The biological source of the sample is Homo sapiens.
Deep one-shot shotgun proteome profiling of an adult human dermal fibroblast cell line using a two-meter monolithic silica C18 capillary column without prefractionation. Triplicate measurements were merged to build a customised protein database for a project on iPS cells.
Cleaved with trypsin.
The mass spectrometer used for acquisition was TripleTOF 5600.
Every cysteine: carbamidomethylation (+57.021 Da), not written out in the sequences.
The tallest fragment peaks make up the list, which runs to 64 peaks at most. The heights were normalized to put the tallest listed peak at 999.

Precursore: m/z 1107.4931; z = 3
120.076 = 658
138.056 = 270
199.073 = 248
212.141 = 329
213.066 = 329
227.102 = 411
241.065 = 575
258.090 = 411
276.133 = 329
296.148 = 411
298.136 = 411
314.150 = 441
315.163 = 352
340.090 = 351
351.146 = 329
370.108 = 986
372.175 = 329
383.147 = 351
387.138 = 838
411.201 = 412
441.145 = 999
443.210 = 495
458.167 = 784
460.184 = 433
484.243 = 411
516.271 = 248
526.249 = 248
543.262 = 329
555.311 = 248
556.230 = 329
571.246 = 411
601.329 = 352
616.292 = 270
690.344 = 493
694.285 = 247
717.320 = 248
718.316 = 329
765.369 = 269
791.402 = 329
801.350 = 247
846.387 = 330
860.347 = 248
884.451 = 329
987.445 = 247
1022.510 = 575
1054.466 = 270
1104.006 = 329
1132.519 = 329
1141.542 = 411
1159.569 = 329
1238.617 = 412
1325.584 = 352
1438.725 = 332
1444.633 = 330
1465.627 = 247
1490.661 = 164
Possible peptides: {"CPEALFQPCFLGMESCGIHETTFNSIM[+15.9949]K": 0.35, "CPEALFQPCFLGM[+15.9949]ESCGIHETTFNSIMK": 0.25, "other": 0.40}
Observed mass: 3319.457 Da
Assignments (top candidate):
* 258.090 = b2
* 387.138 = b3
* 458.167 = b4
* 571.246 = b5
* 718.316 = b6
* 846.387 = b7
* 296.148 = y5-NH3 2+
* 1022.510 = y9-CH4SO
* 1159.569 = y10-CH4SO